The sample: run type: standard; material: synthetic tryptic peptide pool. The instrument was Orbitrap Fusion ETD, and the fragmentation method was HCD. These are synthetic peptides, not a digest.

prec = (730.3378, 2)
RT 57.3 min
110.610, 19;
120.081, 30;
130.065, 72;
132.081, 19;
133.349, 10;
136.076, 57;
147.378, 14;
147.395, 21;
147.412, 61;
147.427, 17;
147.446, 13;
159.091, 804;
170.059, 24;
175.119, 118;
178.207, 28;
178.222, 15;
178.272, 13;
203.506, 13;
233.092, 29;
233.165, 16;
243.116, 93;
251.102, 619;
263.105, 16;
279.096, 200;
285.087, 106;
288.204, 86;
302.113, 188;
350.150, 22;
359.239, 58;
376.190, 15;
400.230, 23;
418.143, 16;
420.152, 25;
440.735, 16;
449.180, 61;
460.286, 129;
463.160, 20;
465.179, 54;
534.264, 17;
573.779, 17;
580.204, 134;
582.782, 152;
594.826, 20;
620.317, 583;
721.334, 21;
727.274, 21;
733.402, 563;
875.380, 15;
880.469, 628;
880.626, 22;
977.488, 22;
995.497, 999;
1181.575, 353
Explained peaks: imm. F (120.081), imm. Y (136.076), imm. W (159.091), y1 (175.119), a2 (251.102), internal DF (263.105), b2 (279.096), y2 (288.204), internal WD (302.113), internal YW (350.150), y3 (359.239), internal DFL (376.190), y7^2 (440.735), internal WDF (449.180), y4 (460.286), b3 (465.179), b4 (580.204), y9-NH3^2 (582.782), y5 (620.317), parent-H2O^2 (721.334), b5 (727.274), y6 (733.402), y7 (880.469), y8-H2O (977.488), y8 (995.497), y9 (1181.575)
ID: DYWDFLC[Carbamidomethyl]TALR (confident)
Modifications: carbamidomethylation on C7
Precursor error: +0.6 ppm
Explained intensity: 89%
Backbone bonds with an ion: 9 of 10
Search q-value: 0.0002
Residues the ladder does not order: D1-Y2